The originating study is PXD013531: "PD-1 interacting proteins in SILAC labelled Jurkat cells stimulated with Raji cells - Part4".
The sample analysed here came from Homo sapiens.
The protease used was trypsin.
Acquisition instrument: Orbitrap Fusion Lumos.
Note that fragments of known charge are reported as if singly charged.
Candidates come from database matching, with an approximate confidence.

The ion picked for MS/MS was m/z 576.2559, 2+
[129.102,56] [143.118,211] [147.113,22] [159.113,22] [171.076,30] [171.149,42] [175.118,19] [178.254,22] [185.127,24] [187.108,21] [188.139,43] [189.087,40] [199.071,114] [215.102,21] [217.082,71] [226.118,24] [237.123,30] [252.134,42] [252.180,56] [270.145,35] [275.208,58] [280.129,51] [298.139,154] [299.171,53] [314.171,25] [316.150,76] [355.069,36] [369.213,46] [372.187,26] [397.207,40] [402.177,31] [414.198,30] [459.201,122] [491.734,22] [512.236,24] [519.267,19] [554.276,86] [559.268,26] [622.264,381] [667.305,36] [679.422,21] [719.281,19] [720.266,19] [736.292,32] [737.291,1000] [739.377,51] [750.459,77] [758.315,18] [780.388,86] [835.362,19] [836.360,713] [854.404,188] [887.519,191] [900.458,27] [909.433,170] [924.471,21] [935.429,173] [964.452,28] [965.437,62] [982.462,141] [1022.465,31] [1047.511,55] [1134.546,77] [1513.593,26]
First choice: ESVVDYC[Carbamidomethyl]NR[Label:13C(6)15N(4)]
Confidence: 0.99
Other contenders: none close
Modifications: carbamidomethylation on C7 and a heavy SILAC label on R9; Elemental formula: C40[13C]6H72N10[15N]4O18S; Bonds covered: 8 of 8; Organism: Homo sapiens; Order not fixed by the main ion series: none
Peak assignments:
159.113  int SV-28
185.127  y1
187.108  int SV
189.087  a2
199.071  b2-18
215.102  int VD
217.082  b2
298.139  b3-18
299.171  y2
314.171  int VVD
316.150  b3
397.207  b4-18
459.201  y3
512.236  b5-18
622.264  y4
719.281  y5-18
720.266  y5-17
737.291  y5
836.360  y6
935.429  y7
1022.465  y8